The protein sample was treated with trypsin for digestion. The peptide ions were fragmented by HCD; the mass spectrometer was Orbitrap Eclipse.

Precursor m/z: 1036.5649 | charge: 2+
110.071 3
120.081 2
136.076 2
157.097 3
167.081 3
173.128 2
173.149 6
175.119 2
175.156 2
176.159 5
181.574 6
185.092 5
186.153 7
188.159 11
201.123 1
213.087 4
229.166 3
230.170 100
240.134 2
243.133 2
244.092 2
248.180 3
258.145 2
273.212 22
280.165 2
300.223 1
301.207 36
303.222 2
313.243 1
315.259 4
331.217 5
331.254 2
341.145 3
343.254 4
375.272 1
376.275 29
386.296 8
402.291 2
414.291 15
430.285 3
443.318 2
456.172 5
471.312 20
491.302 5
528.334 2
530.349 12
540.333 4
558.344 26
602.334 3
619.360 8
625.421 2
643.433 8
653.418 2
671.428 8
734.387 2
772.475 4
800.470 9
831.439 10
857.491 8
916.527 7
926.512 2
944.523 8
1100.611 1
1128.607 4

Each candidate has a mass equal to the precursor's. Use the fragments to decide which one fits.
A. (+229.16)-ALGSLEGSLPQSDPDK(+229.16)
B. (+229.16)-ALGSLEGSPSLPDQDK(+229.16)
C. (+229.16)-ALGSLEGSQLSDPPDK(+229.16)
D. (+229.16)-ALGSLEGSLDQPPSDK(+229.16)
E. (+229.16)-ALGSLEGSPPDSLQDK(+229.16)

Chosen: B ((+229.16)-ALGSLEGSPSLPDQDK(+229.16)). Totals of matched b and y ions: 11 for A, 14 for B, 11 for C, 11 for D and 12 for E.

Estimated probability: 0.99
Peaks accounted for: 376.28 is y1 | 491.30 is y2 | 619.36 is y3 | 734.39 is y4 | 831.44 is y5 | 301.21 is b1 | 414.29 is b2 | 471.31 is b3 | 558.34 is b4 | 671.43 is b5 | 800.47 is b6 | 857.49 is b7 | 944.52 is b8 | 1128.61 is b10 | 602.33 is y3-NH3 | 540.33 is b4-H2O | 653.42 is b5-H2O | 926.51 is b8-H2O | 273.21 is a1 | 386.30 is a2 | 443.32 is a3 | 530.35 is a4 | 643.43 is a5 | 772.48 is a6 | 916.53 is a8 | 1100.61 is a10 | 157.10 is internal-SP-CO | 167.08 is internal-SP-H2O | 173.13 is internal-SL-CO | 185.09 is internal-SP | 201.12 is internal-SL | 213.09 is internal-PD | 240.13 is internal-LGS-H2O | 243.13 is internal-LE | 244.09 is internal-DQ | 258.15 is internal-LGS | 341.15 is internal-PDQ | 456.17 is internal-PDQD | 230.17 is cleaved tag